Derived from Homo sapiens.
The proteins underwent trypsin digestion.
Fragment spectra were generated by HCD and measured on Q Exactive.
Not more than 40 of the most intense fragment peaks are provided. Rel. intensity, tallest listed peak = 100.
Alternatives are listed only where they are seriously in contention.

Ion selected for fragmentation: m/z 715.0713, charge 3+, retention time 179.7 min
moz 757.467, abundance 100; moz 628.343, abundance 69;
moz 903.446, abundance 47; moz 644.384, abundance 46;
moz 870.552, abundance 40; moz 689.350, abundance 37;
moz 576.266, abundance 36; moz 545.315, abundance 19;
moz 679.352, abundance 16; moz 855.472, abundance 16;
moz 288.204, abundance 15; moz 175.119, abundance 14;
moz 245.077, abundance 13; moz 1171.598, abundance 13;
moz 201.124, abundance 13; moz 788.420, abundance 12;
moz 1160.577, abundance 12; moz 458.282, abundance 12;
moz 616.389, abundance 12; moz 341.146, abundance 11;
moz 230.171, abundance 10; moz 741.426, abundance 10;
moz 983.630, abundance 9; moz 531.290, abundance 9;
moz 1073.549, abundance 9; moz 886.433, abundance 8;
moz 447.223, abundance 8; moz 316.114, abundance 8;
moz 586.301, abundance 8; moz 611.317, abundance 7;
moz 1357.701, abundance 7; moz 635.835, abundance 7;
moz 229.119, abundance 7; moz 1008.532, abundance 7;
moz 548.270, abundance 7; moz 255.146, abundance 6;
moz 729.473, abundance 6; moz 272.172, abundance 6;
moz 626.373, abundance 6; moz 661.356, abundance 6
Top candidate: (tmt)-LDSVLLLSSMNLPGGELR [near certain]
Mods: a TMT 6/10/11-plex tag on the N-terminus
Formula: C91[13C]4H164N23[15N]O29S
Bonds covered: 13 of 17
From protein: Exosome complex component RRP4 (EXOSC2, Q13868)
Position in protein: 104-121
Organism: Homo sapiens
Measured neutral mass: 2142.192 Da
Fragment annotation:
- 175.119: y1
- 288.204: y2
- 531.290: y5
- 628.343: y6
- 741.426: y7
- 855.472: y8
- 1073.549: y10
- 1160.577: y11
- 458.282: b2
- 545.315: b3
- 644.384: b4
- 757.467: b5
- 870.552: b6
- 983.630: b7
- 611.317: y6-17
- 626.373: b4-18
- 616.389: a4
- 729.473: a5
- 201.124: int(LS)
- 341.146: int(PGGE)
- 230.171: cleaved tag